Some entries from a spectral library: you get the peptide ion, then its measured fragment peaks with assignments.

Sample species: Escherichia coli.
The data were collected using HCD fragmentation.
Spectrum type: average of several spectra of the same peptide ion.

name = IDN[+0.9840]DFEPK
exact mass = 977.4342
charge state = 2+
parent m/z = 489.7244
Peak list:
(101.0709,8)
(102.0549,7) imm(E)
(104.0528,6)
(110.0713,37)
(112.0870,13)
(115.0867,7)
(116.0707,7)
(120.0809,62) imm(F)
(129.0660,7)
(129.1025,42) y1-H2O
(130.0865,23) y1-NH3
(136.0759,37)
(147.1130,46) y1
(155.0817,6)
(157.1337,22)
(158.0925,18)
(167.0818,6)
(169.0975,6)
(169.1337,9)
(173.1286,22)
(175.1191,74)
(181.0973,7)
(183.1130,13)
(185.1288,8)
(185.1652,7)
(187.1443,7)
(197.1286,27)
(201.1235,25) a2
(212.1035,7)
(215.1394,10)
(217.1366,6)
(221.1040,9)
(226.1552,18) y2-H2O
(229.1178,9) b2
(244.0932,9)
(244.1657,100) y2
(245.0769,6)
(246.1564,52)
(249.0992,6)
(262.1519,16)
(263.1050,7)
(267.1090,7)
(277.1182,8)
(288.1721,6)
(294.1817,8)
(320.1973,13)
(346.0877,15) int. DN[+0.9840]D
(347.1680,8)
(355.1982,19) y3-H2O
(377.2198,19)
(460.2530,14)
(465.1619,7)
(466.7092,10)
(520.2765,10) y4
(559.3221,11)
(635.3050,8) y5
(651.3475,11)
(750.3305,10) y6
(792.4105,9)
(827.3953,19)
(865.3586,12) y7
(954.4533,18)
(955.4790,37)
(957.4645,16)
Reliability: near certain